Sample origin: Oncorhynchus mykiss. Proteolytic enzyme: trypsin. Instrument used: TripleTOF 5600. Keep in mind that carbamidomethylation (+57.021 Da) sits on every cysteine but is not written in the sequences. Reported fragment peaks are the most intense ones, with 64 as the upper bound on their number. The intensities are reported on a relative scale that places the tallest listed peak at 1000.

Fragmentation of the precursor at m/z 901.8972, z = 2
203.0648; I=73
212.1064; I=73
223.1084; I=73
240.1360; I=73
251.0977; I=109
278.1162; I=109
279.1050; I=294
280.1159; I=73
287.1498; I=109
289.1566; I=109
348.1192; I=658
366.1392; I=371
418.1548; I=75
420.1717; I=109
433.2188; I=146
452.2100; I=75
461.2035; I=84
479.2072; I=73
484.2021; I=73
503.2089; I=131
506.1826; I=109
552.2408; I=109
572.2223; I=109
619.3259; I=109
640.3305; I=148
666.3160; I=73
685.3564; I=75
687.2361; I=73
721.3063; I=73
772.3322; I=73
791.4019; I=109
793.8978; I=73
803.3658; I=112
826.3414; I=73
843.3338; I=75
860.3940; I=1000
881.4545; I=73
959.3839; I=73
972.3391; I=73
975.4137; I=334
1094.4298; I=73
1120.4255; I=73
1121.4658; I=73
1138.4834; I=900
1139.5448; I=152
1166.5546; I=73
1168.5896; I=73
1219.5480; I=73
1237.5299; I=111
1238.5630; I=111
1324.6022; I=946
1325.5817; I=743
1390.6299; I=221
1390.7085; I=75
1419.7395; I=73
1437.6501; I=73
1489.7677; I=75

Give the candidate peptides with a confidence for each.
YDSISVYDGYSTYNR - secure

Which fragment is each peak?
internal DS at 203.0648, a2 at 251.0977, y2 at 289.1566, b3-H2O at 348.1192, b4-H2O at 461.2035, b4 at 479.2072, y6 at 803.3658, y7 at 860.3940, y8 at 975.4137, y9-NH3 at 1121.4658, y9 at 1138.4834, y10-H2O at 1219.5480, y10 at 1237.5299, y11 at 1324.6022, y12 at 1437.6501

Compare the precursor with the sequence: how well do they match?
Expected m/z 901.8970; deviation +0.2 ppm.

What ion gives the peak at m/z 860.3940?
The peak at m/z 860.3940 belongs to y7, i.e. the last 7 residues (GYSTYNR), charge 1+.

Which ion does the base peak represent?
The peak at m/z 860.3940 is the ion y7, which here means the last 7 residues (GYSTYNR), charge 1+.

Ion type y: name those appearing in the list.
y2, y6, y7, y8, y9, y10, y11 and y12.